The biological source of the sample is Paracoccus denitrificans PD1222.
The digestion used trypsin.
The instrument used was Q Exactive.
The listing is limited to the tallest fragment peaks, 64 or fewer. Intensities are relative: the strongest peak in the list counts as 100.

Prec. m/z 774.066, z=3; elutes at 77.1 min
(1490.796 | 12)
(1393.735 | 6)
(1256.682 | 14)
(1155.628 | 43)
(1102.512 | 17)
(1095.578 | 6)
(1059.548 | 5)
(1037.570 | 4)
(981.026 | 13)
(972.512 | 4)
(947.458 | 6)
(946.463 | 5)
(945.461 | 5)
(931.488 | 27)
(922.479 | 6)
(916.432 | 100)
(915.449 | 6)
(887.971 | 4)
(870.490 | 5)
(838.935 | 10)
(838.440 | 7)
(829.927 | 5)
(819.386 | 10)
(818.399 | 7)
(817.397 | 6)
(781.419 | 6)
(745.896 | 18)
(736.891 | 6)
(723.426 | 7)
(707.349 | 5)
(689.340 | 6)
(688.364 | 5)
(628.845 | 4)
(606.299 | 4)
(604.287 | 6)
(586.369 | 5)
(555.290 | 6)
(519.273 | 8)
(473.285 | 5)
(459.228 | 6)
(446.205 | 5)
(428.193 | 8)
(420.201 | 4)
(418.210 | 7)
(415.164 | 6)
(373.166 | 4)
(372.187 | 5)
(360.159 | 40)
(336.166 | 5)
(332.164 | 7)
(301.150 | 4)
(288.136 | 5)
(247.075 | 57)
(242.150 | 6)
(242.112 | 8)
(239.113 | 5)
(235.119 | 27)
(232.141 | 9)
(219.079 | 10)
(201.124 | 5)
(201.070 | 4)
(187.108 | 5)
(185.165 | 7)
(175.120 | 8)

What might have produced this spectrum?
MDIVSVNAPHTPSTFHLLNAR (prob. 99%)

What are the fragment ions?
175.120 y(1)
187.108 int VS
219.079 a(2)
235.119 int PH
239.113 int HT
247.075 b(2)
301.150 int SVN
332.164 a(3)
336.166 int PHT
360.159 b(3)
372.187 int SVNA
420.201 int NAPH
459.228 b(4)
473.285 y(4)
586.369 y(5)
628.845 y(11)++
688.364 y(12)-H2O++
723.426 y(6)
736.891 y(13)-H2O++
745.896 y(13)++
781.419 y(14)++
829.927 y(15)-NH3++
838.440 y(15)++
838.935 y(15)++ iso1
870.490 y(7)
887.971 y(16)++
915.449 b(17)-H2O++
922.479 y(17)-H2O++
931.488 y(17)++
972.512 y(18)-NH3++
981.026 y(18)++
1037.570 y(19)++
1155.628 y(10)
1256.682 y(11)
1393.735 y(12)
1490.796 y(13)

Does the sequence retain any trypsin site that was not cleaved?
There are none.